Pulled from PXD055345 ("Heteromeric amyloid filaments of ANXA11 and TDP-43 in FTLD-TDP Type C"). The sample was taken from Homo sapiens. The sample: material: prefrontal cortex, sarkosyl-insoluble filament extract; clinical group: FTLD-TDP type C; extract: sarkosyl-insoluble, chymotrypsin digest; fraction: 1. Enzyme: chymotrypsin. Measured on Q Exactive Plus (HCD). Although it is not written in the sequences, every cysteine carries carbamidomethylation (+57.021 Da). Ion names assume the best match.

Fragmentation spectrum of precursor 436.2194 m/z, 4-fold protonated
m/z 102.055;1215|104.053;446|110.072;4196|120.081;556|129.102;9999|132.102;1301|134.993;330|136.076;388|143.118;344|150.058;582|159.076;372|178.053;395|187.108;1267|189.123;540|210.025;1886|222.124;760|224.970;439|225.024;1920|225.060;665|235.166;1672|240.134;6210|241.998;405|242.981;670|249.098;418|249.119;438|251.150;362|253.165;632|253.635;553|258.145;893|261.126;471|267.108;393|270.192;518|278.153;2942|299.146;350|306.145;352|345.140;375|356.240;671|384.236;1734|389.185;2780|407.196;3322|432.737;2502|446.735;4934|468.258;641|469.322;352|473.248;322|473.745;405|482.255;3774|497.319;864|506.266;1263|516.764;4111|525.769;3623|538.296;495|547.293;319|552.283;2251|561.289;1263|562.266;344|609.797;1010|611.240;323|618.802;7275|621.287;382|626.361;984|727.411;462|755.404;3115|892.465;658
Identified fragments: y1 150.058; y2 278.153; y3 407.196; y4 506.266; y4++ 253.635; y5 621.287; b2 270.192; b3 384.236; b4 497.319; b5 626.361; b6 755.404; b7 892.465; b7++ 446.735; b8++ 482.255; b9++ 525.769; b10++ 561.289; b11++ 618.802; y2-NH3 261.126; y3-H2O 389.185; b2-NH3 253.165; b8-H2O++ 473.248; b8-NH3++ 473.745; b9-H2O++ 516.764; b10-H2O++ 552.283; b11-H2O++ 609.797; a3 356.240; a4 469.322; a6 727.411; internal AS 159.076; internal EK-H2O 240.134; internal EH-H2O 249.098; internal EK 258.145; internal EH 267.108; internal ASAD 345.140; imm E 102.055; imm M 104.053; imm H 110.072
Top hit: IRNIEEHASADVEKM - very strong
Theoretical neutral mass: 1740.8465 Da
Error: +1.2 ppm
Matched intensity: 69%
Backbone bonds with an ion: 13 of 14
Protein's organism: Homo sapiens
Order not shown by the fragments: I1-R2